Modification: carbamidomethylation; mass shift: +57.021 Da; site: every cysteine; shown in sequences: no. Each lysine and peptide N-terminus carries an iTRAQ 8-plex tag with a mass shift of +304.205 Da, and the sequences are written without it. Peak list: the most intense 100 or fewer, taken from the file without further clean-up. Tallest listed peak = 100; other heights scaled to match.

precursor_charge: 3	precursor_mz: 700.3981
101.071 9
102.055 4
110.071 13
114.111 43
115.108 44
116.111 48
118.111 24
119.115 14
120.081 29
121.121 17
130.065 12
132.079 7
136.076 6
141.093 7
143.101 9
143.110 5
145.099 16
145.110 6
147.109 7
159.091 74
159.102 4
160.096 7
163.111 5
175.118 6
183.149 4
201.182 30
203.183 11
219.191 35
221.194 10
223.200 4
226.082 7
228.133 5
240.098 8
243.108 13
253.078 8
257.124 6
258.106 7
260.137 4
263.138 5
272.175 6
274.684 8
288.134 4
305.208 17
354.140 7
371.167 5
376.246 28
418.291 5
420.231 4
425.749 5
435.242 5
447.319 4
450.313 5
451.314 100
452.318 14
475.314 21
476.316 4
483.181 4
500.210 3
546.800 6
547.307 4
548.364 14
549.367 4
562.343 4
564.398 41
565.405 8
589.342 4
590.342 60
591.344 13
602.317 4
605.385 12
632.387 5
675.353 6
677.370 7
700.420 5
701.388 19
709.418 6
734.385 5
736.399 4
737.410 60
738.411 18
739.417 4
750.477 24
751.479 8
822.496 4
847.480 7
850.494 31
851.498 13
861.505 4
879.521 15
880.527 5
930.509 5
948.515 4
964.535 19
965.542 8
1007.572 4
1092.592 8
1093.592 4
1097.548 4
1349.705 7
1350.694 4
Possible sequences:
1) AVDFINQQEWIK [99%]
Modified residues: only the fixed ones
Monoisotopic mass: 2098.1672 Da
Precursor mass error: +2.5 ppm
Share of listed intensity explained: 68%
Precursor neutral mass: 2098.172 Da
Order not fixed by the main ion series: none
Peak annotations: 451.314 -> y1, 564.398 -> y2, 750.477 -> y3, 879.521 -> y4, 1007.572 -> y5, 376.246 -> b1, 475.314 -> b2, 590.342 -> b3, 737.410 -> b4, 850.494 -> b5, 964.535 -> b6, 1092.592 -> b7, 1349.705 -> b9, 861.505 -> y4-H2O, 447.319 -> a2, 562.343 -> a3, 709.418 -> a4, 822.496 -> a5, 228.133 -> int(IN), 240.098 -> int(QE-H2O), 243.108 -> int(NQ), 257.124 -> int(QQ), 258.106 -> int(QE), 371.167 -> int(NQQ), 500.210 -> int(NQQE), 101.071 -> Q immonium, 102.055 -> E immonium, 159.091 -> W immonium, 305.208 -> whole tag, 114.111 -> reporter ion, 115.108 -> reporter ion, 116.111 -> reporter ion, 118.111 -> reporter ion, 119.115 -> reporter ion, 121.121 -> reporter ion, 160.096 -> W immonium isotope, 452.318 -> y1 isotope, 476.316 -> b2 isotope, 565.405 -> y2 isotope, 591.344 -> b3 isotope, 738.411 -> b4 isotope, 739.417 -> b4 2nd isotope, 751.479 -> y3 isotope, 851.498 -> b5 isotope, 880.527 -> y4 isotope, 965.542 -> b6 isotope, 1093.592 -> b7 isotope

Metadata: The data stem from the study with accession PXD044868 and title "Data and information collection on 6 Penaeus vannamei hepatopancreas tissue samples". Sample species: Penaeus vannamei. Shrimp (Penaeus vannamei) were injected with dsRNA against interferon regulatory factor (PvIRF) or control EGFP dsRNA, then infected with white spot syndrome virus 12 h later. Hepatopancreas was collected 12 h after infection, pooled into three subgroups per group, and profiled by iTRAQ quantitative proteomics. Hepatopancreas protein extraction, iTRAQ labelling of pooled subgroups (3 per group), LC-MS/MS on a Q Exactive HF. Conditions of this sample: material: hepatopancreas; treatment: white spot syndrome virus infection; time: 12 h post infection. Digest: trypsin. For these measurements the instrument was Q Exactive HF.